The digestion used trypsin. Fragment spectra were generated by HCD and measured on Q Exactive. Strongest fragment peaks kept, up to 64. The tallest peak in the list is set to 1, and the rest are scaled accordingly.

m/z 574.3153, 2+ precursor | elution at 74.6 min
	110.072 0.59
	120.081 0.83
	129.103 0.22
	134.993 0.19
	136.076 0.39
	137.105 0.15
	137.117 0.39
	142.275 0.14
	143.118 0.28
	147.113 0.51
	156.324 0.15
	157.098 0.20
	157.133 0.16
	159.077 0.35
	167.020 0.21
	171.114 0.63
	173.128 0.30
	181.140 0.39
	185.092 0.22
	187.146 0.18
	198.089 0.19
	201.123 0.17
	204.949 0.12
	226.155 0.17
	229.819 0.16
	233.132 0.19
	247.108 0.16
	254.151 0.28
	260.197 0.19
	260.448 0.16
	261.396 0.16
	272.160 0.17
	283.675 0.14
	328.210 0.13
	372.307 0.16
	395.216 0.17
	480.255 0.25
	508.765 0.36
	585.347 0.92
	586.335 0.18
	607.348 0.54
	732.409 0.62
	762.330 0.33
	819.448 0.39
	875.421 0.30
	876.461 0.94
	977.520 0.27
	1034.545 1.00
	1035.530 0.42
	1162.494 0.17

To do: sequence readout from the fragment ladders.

The neutral mass is 1146.616 Da for the 2+ precursor at m/z 574.3153.

Series: y; read from: C-terminus; start: water plus a proton (19.018):
y1 181.140: +162.122 = R(+6.02)
y2 328.210: +147.070 = F
y(n) 585.347: +257.137 = a gap, perhaps E + K, or R + T
y(n) 732.409: +147.062 = F
y(n) 819.448: +87.039 = S
y(n) 876.461: +57.013 = G
y(n) 977.520: +101.059 = T
y(n) 1034.545: +57.025 = G
Intact peptide (MH+) less the final y ion: 113.08 = L/I

b ladder (N-terminus first), start = proton (1.007):
b2 171.114: +170.107 = a gap, perhaps A + V, or G + L/I
b3 272.160: +101.046 = T

The steps fix LGTGSF[gap 257.137]FR(+6), where a mass stands for residues that they leave open. L = Leu or Ile.

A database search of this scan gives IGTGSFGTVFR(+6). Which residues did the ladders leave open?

The gap of 257.137 is GTV, calculated 257.138.
The peptide's calculated mass is 1146.613 Da.

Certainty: 99%
Labelled peaks: 120.081 -> immonium F, 143.118 -> a(2), 159.077 -> internal-GT, 171.114 -> b(2), 173.128 -> internal-TV-CO, 181.140 -> y(1), 201.123 -> internal-TV, 254.151 -> b(3)-H2O, 272.160 -> b(3), 328.210 -> y(2), 480.255 -> y(9)-H2O++, 508.765 -> y(10)-H2O++, 585.347 -> y(5), 732.409 -> y(6), 819.448 -> y(7), 876.461 -> y(8), 977.520 -> y(9), 1034.545 -> y(10)